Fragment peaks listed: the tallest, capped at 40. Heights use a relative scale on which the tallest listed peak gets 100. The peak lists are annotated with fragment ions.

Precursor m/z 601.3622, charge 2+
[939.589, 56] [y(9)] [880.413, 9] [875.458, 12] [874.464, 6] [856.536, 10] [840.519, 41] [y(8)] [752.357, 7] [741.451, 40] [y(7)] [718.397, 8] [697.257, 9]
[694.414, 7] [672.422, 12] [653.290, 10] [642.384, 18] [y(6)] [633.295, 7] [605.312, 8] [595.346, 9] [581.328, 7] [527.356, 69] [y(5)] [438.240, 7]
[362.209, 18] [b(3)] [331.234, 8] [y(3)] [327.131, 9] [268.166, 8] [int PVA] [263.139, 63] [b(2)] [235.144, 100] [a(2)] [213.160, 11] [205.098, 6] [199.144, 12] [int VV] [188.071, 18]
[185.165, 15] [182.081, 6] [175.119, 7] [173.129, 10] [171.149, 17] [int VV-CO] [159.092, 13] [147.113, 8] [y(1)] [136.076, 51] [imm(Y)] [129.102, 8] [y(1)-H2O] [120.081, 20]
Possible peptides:
* YVVVVDPVALK (99%)
Precursor mass error: -1.6 ppm
Explained intensity: 68%
Neutral mass: 1200.710 Da

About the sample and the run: The proteins underwent trypsin digestion. The mass spectrometer used was Q Exactive, with HCD as the fragmentation method.